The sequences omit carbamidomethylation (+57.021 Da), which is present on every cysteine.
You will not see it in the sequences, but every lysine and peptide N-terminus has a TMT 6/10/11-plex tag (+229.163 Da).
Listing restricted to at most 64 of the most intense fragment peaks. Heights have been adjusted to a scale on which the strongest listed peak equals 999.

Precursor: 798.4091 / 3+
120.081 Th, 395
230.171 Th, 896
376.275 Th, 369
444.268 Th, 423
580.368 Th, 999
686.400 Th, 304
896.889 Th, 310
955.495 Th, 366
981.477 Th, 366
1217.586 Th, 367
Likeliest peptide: VDIEGPDFDVDGPEVGFK (90%)
Formula: C103[13C]8H167N21[15N]2O35
Calculated mass: 2392.2204 Da
Mass error: -6.2 ppm
Protein: AHNAK nucleoprotein (ahnak, F1QZ50)
Location: 5542-5559
Protein's organism: Danio rerio
Observed mass: 2392.205 Da
Fragment ions: y1 at 376.275 | y3 at 580.368 | b2 at 444.268 | b4 at 686.400 | b7 at 955.495 | b9 at 1217.586 | Imm-F at 120.081 | intact tag at 230.171

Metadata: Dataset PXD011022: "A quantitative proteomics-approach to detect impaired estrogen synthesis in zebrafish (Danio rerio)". Taxon: Danio rerio. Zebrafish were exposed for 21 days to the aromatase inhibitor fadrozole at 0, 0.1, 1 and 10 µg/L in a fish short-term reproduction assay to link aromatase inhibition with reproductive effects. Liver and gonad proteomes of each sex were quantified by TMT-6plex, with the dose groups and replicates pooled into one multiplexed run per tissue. Recorded for this sample: material: testis; time: 21 days exposure. Proteolysis: trypsin. The instrument in this experiment was Q Exactive.